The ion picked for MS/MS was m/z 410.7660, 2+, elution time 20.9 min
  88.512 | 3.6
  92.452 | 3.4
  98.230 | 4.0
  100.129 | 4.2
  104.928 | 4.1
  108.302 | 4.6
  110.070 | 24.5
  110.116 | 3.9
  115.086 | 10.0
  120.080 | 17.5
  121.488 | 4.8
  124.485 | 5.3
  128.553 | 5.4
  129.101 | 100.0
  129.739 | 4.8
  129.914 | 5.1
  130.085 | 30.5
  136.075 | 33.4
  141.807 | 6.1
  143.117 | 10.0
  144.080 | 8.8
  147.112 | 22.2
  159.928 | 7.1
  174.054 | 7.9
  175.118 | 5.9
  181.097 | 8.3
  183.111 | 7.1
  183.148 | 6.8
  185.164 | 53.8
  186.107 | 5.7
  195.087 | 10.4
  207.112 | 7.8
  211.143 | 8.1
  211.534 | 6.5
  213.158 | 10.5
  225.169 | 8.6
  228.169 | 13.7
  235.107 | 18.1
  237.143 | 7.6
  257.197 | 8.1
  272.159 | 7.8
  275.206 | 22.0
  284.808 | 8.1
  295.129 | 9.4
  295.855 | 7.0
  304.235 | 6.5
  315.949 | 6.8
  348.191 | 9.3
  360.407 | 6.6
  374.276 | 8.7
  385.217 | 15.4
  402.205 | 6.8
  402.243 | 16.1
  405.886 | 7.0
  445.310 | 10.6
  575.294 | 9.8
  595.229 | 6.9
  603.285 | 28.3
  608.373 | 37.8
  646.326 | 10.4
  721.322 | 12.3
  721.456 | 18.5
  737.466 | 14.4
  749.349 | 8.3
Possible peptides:
  VLYAVKK - 0.99
Modified residues: none | Elemental formula: C40H69N9O9 | Theoretical neutral mass: 819.5218 Da | Cleavages seen: 6 of 6 | From protein: Probable ATP-binding protein YbiT (Fjoh_4550, A5FB71) | Location: 91-97
Matched peaks:
  88.512 | 3.6 none
  92.452 | 3.4 none
  98.230 | 4.0 none
  100.129 | 4.2 none
  104.928 | 4.1 none
  108.302 | 4.6 none
  110.070 | 24.5 none
  110.116 | 3.9 none
  115.086 | 10.0 none
  120.080 | 17.5 none
  121.488 | 4.8 none
  124.485 | 5.3 none
  128.553 | 5.4 none
  129.101 | 100.0 y1-H2O
  129.739 | 4.8 none
  129.914 | 5.1 none
  130.085 | 30.5 y1-NH3
  136.075 | 33.4 imm. Y
  141.807 | 6.1 none
  143.117 | 10.0 none
  144.080 | 8.8 none
  147.112 | 22.2 y1
  159.928 | 7.1 none
  174.054 | 7.9 none
  175.118 | 5.9 none
  181.097 | 8.3 none
  183.111 | 7.1 none
  183.148 | 6.8 none
  185.164 | 53.8 a2
  186.107 | 5.7 none
  195.087 | 10.4 none
  207.112 | 7.8 none
  211.143 | 8.1 none
  211.534 | 6.5 none
  213.158 | 10.5 b2
  225.169 | 8.6 none
  228.169 | 13.7 none
  235.107 | 18.1 none
  237.143 | 7.6 none
  257.197 | 8.1 y2-H2O
  272.159 | 7.8 none
  275.206 | 22.0 y2
  284.808 | 8.1 none
  295.129 | 9.4 none
  295.855 | 7.0 none
  304.235 | 6.5 none
  315.949 | 6.8 none
  348.191 | 9.3 internal-LYA
  360.407 | 6.6 none
  374.276 | 8.7 y3
  385.217 | 15.4 none
  402.205 | 6.8 none
  402.243 | 16.1 none
  405.886 | 7.0 none
  445.310 | 10.6 y4
  575.294 | 9.8 none
  595.229 | 6.9 none
  603.285 | 28.3 none
  608.373 | 37.8 y5
  646.326 | 10.4 none
  721.322 | 12.3 none
  721.456 | 18.5 y6
  737.466 | 14.4 none
  749.349 | 8.3 none

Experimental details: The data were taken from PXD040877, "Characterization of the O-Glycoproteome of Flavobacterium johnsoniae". In terms of species, the sample is from Flavobacterium johnsoniae UW101. Sample details: strain: UW101; material: soluble fraction; extract: SDS-PAGE gel bands, trypsin digest. Proteins were proteolysed with trypsin. Data acquired on Orbitrap Fusion Lumos.